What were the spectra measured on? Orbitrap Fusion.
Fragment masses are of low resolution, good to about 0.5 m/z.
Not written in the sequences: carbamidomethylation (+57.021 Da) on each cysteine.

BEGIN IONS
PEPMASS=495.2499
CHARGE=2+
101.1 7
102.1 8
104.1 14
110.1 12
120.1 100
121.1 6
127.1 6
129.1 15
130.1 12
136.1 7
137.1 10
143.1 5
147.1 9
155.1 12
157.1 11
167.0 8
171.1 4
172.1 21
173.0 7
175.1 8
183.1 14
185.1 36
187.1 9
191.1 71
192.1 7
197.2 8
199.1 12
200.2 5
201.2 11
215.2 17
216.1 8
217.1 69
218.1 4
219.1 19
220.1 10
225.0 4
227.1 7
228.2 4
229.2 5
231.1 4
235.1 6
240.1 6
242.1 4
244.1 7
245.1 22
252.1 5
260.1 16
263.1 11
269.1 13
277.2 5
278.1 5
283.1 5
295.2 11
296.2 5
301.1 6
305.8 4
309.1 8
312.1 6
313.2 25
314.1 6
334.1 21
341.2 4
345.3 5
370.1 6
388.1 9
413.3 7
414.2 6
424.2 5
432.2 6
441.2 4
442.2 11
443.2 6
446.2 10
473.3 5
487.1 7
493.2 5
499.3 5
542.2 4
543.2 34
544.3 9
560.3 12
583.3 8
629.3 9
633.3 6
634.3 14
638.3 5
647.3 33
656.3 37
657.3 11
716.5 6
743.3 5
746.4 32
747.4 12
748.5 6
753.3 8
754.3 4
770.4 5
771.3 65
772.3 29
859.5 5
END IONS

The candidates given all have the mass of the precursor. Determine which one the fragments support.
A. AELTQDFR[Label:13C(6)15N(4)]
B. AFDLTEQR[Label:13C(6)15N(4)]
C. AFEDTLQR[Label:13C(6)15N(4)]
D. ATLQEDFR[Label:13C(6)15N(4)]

It is B, AFDLTEQR[Label:13C(6)15N(4)].

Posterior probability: 99%
Fragment matches: y1 at 185.1, y2 at 313.2, y3 at 442.2, y4 at 543.2, y5 at 656.3, y6 at 771.3, b2 at 219.1, b3 at 334.1, y2-H2O at 295.2, y3-H2O at 424.2, y6-H2O at 753.3, b2-H2O at 201.2, a2 at 191.1, Imm-F at 120.1, y4 isotope at 544.3, y5 isotope at 657.3, y6 isotope at 772.3